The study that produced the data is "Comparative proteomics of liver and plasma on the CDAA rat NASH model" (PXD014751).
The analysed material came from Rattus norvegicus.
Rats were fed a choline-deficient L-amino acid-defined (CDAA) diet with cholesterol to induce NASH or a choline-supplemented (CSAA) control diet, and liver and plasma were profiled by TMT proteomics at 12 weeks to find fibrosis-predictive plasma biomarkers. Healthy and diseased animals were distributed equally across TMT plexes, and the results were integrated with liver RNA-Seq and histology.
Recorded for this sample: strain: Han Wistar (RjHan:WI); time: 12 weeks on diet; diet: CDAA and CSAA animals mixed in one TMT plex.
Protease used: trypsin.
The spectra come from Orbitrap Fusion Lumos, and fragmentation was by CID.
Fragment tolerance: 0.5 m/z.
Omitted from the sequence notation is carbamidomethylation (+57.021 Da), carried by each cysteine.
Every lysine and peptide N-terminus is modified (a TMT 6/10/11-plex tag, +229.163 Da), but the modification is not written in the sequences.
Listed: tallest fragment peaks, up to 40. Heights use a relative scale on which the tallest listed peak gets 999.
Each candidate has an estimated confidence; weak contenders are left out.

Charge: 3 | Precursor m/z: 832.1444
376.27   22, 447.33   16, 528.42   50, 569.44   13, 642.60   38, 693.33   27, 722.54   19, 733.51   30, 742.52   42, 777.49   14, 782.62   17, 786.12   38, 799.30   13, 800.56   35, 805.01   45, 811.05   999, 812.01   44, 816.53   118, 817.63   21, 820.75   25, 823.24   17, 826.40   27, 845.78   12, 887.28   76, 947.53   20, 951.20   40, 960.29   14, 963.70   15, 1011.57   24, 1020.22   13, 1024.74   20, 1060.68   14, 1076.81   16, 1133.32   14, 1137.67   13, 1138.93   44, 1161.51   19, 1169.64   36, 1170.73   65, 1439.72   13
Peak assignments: {"y1": 376.27, "b5++": 528.42, "b7++": 642.60, "b8++": 693.33, "b9-H2O++": 733.51, "b9++": 742.52, "b10++": 786.12, "b11-H2O++": 820.75, "precursor-H2O+++": 826.40, "b12++": 887.28, "b13++": 951.20, "y7": 1011.57, "b14++": 1024.74, "y11": 1439.72}
Best hit: LLLKEPMTVSSDQM(+15.99)AK
Assignment confidence: 99%
Runners-up: none
Mods: oxidation on M14; Elemental formula: C101[13C]12H195N22[15N]3O32S2; Calculated monoisotopic mass: 2493.4155 Da; Precursor mass error: -1.7 ppm; Bond coverage: 9 of 15; Organism: Rattus norvegicus; Neutral mass: 2493.411 Da; Stretches of unproven order: L1-E5, P6-M7, S11-D12